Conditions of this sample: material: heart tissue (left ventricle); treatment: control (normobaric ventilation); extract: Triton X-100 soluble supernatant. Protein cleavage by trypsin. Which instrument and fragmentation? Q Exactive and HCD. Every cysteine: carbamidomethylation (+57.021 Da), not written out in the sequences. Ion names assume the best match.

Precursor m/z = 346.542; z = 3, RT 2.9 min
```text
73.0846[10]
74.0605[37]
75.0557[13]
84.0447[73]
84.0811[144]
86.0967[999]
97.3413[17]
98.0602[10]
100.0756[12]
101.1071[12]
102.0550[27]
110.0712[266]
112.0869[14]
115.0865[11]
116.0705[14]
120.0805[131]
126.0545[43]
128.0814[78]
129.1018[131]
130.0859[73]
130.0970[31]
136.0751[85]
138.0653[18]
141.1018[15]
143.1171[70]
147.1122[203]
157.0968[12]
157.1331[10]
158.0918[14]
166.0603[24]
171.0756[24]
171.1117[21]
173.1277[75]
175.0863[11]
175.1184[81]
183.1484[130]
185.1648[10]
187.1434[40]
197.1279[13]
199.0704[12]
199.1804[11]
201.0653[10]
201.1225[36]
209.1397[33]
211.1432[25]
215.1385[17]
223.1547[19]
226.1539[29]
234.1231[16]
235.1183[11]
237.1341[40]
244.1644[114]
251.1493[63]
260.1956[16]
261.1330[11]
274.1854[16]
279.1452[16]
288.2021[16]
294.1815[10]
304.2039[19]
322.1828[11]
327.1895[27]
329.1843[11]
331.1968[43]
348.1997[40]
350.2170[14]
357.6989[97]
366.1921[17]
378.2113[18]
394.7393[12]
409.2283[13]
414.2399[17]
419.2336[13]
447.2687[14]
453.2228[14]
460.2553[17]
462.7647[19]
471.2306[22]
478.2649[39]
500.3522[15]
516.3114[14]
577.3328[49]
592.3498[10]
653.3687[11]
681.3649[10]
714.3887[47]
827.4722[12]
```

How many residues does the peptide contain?
The peptide is 9 residues long.

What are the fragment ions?
86.0967 immonium L/I; 110.0712 immonium H; 147.1122 y1; 84.0811 immonium K-NH3; 120.0805 immonium F; 129.1018 y1-H2O; 183.1484 a2; 244.1644 y2; 357.6989 y6++; 130.0859 y1-NH3; 251.1493 int. LH; 577.3328 y5; 714.3887 y6; 331.1968 y3; 237.1341 int. HV; 348.1997 int. PLH; 478.2649 y4; 74.0605 y1++; 209.1397 int. HV-CO; 226.1539 y2-H2O; 211.1432 b2; 471.2306 int. HVFS; 462.7647 y8++; 223.1547 int. LH-CO; 414.2399 y7++; 460.2553 y4-H2O; 350.2170 int. LHV; 447.2687 int. PLHV; 827.4722 y7; 157.0968 y3-H2O++; 101.1071 immonium K; 681.3649 int. PLHVFS

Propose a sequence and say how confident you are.
IPLHVFSPK
Probability correct: 99%

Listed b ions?
b2.

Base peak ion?
The signal at m/z 86.0967 corresponds to immonium L/I, namely the immonium ion of leucine or isoleucine.

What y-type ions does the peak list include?
y1, y2, y3, y4, y5, y6, y7 and y8.